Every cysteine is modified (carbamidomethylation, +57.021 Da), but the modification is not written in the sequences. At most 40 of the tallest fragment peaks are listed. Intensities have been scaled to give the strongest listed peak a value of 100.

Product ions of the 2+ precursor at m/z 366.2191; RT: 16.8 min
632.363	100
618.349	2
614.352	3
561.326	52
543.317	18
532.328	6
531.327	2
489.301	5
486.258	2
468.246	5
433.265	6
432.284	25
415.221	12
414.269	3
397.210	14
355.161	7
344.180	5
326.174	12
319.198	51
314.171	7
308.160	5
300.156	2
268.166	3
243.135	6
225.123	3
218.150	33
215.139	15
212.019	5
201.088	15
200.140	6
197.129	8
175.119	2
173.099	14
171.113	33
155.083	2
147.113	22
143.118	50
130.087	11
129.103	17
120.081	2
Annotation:
147.113: y1
218.150: y2
319.198: y3
432.284: y4
561.326: y5
632.363: y6
171.113: b2
300.156: b3
129.103: y1-18
130.087: y1-17
200.140: y2-18
414.269: y4-18
543.317: y5-18
614.352: y6-18
143.118: a2
197.129: internal IT-18
201.088: internal AE
215.139: internal IT
225.123: internal EI-18
243.135: internal EI
314.171: internal AEI
326.174: internal EIT-18
344.180: internal EIT
415.221: internal AEIT
Ranked matches:
1) VAEITAK - 90%
2) VAETIAK - 5%
More than one sequence is compatible with the scan.
PTMs: none; Theoretical neutral mass: 730.4225 Da; Error: +1.6 ppm; Share of listed intensity explained: 86%; Precursor neutral mass: 730.424 Da; Stretches of unproven order: none

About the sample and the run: Sample source (organism): Brucella abortus. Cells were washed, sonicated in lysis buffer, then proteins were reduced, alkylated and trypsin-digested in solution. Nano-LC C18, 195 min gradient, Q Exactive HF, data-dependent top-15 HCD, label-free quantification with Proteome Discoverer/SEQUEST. Enzymatic digestion was performed using trypsin.